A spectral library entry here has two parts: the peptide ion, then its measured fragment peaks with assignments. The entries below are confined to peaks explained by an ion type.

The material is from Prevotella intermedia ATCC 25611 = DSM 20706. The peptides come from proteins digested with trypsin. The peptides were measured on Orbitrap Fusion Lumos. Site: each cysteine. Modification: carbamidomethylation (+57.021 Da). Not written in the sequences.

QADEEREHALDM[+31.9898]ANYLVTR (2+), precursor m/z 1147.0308
1435.694;11 (y(12))
1298.634;10 (y(11))
1294.558;12 (b(11))
1277.545;6 (b(11)-NH3)
1227.594;9 (y(10))
1138.517;100 (parent-NH3^2)
1138.020;56 (parent-H2O^2)
999.487;24 (y(8))
989.965;29 (y(16)^2)
981.451;8 (y(16)-NH3^2)
925.443;11 (y(15)^2)
903.374;5 (b(15)^2)
860.924;11 (y(14)^2)
836.460;6 (y(7))
821.839;8 (b(14)^2)
813.333;6 (b(14)-NH3^2)
812.833;4 (b(14)-H2O^2)
765.422;5 (y(6))
729.311;4 (b(6))
488.318;4 (y(4))
375.233;4 (y(3))
276.166;7 (y(2))
259.141;4 (y(2)-NH3)
175.118;22 (y(1))
158.092;4 (y(1)-NH3)
110.071;5 (imm H)
Match confidence: 90%

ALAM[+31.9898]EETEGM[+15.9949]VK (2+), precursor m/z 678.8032
1172.472;56 (y(10))
1154.471;5 (y(10)-H2O)
1108.475;48 (y(10)-CH4SO)
1101.437;31 (y(9))
1037.438;26 (y(9)-CH4SO)
938.407;45 (y(8))
920.396;10 (y(8)-H2O)
874.410;26 (y(8)-CH4SO)
809.366;29 (y(7))
791.356;7 (y(7)-H2O)
745.370;13 (y(7)-CH4SO)
616.328;14 (y(6)-CH4SO)
586.744;5 (y(10)^2)
579.278;17 (y(5))
551.224;4 (y(9)^2)
542.218;6 (y(9)-H2O^2)
523.168;4 (internal M[+31.9898]EET)
515.281;7 (y(5)-CH4SO)
493.162;5 (internal AM[+31.9898]EE)
450.237;27 (y(4))
435.154;4 (internal TEGM[+15.9949])
422.121;8 (internal M[+31.9898]EE)
419.195;9 (b(4))
386.239;12 (y(4)-CH4SO)
364.117;15 (internal AM[+31.9898]E)
348.158;7 (internal LAM[+31.9898])
293.079;12 (internal M[+31.9898]E)
265.084;7 (internal M[+31.9898]E-CO)
256.165;22 (b(3))
246.181;11 (y(2))
235.074;53 (internal AM[+31.9898])
207.079;18 (internal AM[+31.9898]-CO)
185.128;82 (b(2))
157.133;100 (a(2))
147.112;25 (y(1))
130.086;11 (y(1)-NH3)
129.102;15 (y(1)-H2O)
Match confidence: 90%

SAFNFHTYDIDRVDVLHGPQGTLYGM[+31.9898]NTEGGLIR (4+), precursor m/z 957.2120
1513.729;26 (y(14))
1456.708;12 (y(13))
1355.661;28 (y(12))
1242.578;90 (y(11))
1227.585;17 (b(22)-NH3^2)
1083.454;9 (b(9))
1079.516;100 (y(10))
1062.497;11 (y(10)-NH3)
1044.502;17 (b(18)^2)
1022.496;22 (y(9))
1015.992;13 (b(17)^2)
952.965;10 (parent-NH3^4)
952.715;9 (parent-H2O^4)
947.462;17 (b(16)^2)
890.918;14 (b(15)^2)
869.924;11 (y(16)^2)
859.463;28 (y(8))
841.388;17 (b(14)^2)
745.421;28 (y(7))
704.316;12 (b(6))
676.321;10 (a(6))
644.374;23 (y(6))
567.256;12 (b(5))
515.331;47 (y(5))
458.309;9 (y(4))
420.189;17 (b(4))
306.145;12 (b(3))
288.204;11 (y(2))
285.135;12 (internal FH)
283.141;11 (internal GPQ)
262.119;26 (internal FN)
234.123;11 (internal FN-CO)
226.119;12 (internal PQ)
175.119;31 (y(1))
159.076;16 (b(2))
136.075;66 (imm Y)
131.081;20 (a(2))
120.080;79 (imm F)
110.071;54 (imm H)
Match confidence: 90%